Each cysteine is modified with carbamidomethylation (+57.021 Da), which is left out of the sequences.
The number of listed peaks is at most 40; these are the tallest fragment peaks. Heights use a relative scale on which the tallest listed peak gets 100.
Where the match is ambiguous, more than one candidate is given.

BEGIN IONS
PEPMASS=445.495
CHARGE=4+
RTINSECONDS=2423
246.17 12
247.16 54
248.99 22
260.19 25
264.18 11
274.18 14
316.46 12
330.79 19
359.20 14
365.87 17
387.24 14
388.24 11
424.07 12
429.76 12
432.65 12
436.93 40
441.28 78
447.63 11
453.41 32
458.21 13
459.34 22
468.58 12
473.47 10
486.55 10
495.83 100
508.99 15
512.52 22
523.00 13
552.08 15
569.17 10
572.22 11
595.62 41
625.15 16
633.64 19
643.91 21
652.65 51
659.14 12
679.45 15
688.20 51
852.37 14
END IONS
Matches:
1. QYLANSLHNIEHVLK (0.99)
Molecular formula: C80H127N23O23; Protein: SPbeta prophage-derived glycosyltransferase SunS (sunS, O31986); Position in protein: 404-418
Fragment matches:
260.19	y2
359.20	y3
625.15	y5
852.37	y7
552.08	y9++
595.62	y10++
652.65	y11++
688.20	y12++
458.21	b4-H2O
572.22	b5-H2O
659.14	b6-H2O
441.28	parent-H2O++++

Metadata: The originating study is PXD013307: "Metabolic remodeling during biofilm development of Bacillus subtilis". The material is from Bacillus subtilis subsp. subtilis NCIB 3610 = ATCC 6051 = DSM 10. Sample details: strain: NCIB 3610; material: pellicle biofilm cells; time: 28 h. The digestion used trypsin. The experiment used HCD for fragmentation. MS2 resolution: low (0.5 m/z tolerance).